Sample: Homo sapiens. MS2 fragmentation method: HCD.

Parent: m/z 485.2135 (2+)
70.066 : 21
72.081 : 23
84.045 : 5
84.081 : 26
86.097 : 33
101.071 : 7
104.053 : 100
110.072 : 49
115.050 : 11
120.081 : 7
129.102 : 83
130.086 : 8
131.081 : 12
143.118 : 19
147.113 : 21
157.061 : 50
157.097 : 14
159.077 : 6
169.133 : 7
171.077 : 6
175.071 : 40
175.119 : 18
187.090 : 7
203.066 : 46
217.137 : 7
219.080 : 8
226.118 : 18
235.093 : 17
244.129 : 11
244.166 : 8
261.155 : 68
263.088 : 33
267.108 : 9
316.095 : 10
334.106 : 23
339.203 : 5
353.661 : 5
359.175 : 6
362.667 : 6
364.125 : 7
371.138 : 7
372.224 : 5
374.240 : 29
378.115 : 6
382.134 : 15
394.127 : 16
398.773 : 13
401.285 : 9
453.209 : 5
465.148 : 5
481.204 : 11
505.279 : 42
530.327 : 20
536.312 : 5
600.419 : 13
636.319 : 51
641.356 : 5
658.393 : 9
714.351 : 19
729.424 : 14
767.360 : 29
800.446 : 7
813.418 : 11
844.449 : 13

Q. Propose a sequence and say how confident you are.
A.
- SDMMMINK (99%)

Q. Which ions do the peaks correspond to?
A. 84.081 = immonium K-NH3, 86.097 = immonium L/I, 104.053 = immonium M, 129.102 = y1-H2O, 130.086 = y1-NH3, 147.113 = y1, 175.071 = a2, 203.066 = b2, 235.093 = int. MM-CO, 244.129 = y2-NH3, 261.155 = y2, 263.088 = int. MM, 316.095 = b3-H2O, 334.106 = b3, 359.175 = int. MIN, 374.240 = y3, 378.115 = int. DMM, 394.127 = int. MMM, 465.148 = b4, 505.279 = y4, 636.319 = y5, 767.360 = y6

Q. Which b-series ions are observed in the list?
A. b2, b3 and b4.

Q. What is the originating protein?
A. Ras GTPase-activating-like protein IQGAP1 (IQGAP1, P46940), residues 946 to 953.

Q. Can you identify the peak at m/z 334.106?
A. m/z 334.106 corresponds to b3, i.e. the first 3 residues (SDM), charge 1+.

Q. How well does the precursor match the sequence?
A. Calculation gives m/z 485.2137, hence an error of -0.5 ppm.